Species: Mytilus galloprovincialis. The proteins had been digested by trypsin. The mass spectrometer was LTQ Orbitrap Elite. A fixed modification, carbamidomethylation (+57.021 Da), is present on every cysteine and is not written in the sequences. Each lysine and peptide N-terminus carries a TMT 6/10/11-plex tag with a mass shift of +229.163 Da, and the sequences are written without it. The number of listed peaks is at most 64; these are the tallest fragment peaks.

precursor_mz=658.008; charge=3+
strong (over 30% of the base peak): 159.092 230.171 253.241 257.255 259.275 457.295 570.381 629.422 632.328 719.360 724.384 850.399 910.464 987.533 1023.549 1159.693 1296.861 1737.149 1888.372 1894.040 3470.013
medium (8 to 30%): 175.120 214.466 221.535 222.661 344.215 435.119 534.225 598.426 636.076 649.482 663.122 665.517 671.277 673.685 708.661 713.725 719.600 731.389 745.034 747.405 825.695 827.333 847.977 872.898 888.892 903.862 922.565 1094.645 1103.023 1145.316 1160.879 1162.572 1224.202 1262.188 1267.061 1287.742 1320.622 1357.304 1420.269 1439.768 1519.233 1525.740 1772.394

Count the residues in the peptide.
It has 15 residues.

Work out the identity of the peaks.
ion	m/z
y(1) +R	175.120
y(6)	724.384
y(7) +W	910.464
y(8) +I	1023.549
y(12)	1439.768
b(4)	632.328
b(5) +S	719.360
b(6) +M	850.399
Imm-W	159.092
tag ion	230.171

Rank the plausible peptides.
DMGVSMVIWANHNLR (99%)

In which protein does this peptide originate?
phosphoenolpyruvate mutase (MGAL_10B037203, A0A8B6HP01), residues 263 to 277.

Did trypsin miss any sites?
Missed cleavages: none.

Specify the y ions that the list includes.
y1, y6, y7, y8 and y12.

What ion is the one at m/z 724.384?
The peak at m/z 724.384 belongs to y(6), i.e. the last 6 residues (ANHNLR), charge 1+.